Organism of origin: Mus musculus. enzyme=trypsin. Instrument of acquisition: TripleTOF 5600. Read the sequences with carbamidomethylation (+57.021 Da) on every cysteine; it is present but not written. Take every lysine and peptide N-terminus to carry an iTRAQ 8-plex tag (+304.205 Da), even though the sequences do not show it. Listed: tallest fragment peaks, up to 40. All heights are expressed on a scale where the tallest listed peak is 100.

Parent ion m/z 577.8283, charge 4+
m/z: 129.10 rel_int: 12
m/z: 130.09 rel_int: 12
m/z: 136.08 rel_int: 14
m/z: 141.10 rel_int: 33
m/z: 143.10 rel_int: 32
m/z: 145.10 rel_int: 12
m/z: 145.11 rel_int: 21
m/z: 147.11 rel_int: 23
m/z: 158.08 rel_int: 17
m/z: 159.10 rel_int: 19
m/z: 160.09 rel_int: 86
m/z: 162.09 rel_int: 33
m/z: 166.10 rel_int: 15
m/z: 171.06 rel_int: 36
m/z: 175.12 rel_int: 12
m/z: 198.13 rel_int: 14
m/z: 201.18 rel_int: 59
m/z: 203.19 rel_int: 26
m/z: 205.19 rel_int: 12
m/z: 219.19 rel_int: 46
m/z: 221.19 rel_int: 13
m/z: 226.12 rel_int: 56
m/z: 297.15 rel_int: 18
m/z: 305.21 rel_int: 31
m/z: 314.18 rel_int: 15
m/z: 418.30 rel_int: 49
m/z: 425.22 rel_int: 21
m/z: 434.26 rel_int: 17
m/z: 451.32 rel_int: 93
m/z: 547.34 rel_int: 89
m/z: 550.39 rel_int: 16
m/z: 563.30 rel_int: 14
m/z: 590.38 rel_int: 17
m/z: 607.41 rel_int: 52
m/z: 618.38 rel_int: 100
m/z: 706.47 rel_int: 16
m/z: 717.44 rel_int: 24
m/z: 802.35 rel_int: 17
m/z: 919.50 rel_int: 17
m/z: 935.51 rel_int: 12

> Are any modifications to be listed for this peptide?
No modification to report.

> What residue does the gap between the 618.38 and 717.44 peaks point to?
A gap of 99.06 fits valine (V), residue mass 99.07.

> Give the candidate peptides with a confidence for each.
IEAVSDTSAPQAQVGVK
Match confidence: very high

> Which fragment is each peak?
b3 at 618.38, y1 at 451.32, b2 at 547.34, y3 at 607.41, b1 at 418.30, b4 at 717.44, internal-PQAQ at 425.22, internal-APQ at 297.15, b6 at 919.50, a3 at 590.38, y4 at 706.47, y2 at 550.39

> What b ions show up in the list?
b1, b2, b3, b4 and b6.